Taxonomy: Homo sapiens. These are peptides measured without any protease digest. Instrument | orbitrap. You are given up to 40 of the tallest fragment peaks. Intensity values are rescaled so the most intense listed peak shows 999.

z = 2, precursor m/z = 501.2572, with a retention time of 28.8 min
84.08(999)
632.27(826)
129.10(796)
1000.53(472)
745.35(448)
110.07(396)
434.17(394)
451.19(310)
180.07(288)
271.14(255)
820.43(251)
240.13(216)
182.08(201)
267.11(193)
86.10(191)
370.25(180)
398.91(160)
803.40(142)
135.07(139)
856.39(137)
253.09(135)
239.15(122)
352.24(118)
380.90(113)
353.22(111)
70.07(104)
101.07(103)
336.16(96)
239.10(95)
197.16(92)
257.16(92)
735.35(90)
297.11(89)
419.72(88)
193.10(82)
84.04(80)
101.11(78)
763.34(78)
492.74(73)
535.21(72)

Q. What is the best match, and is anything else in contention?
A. KQIPTHDY
Match confidence: 99%
Close rivals: none close

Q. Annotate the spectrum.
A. 70.07 is imm. P, 84.04 is imm. Q-NH3, 84.08 is imm. K-NH3, 86.10 is imm. L/I, 101.07 is imm. Q, 101.11 is a1, 110.07 is imm. H, 182.08 is y1, 239.15 is b2-H2O, 240.13 is b2-NH3, 253.09 is int. HD, 257.16 is b2, 297.11 is y2, 336.16 is int. PTH, 352.24 is b3-H2O, 353.22 is b3-NH3, 370.25 is b3, 434.17 is y3, 451.19 is int. PTHD, 492.74 is precursor-NH3^2, 535.21 is y4, 632.27 is y5, 745.35 is y6, 803.40 is b7-NH3, 820.43 is b7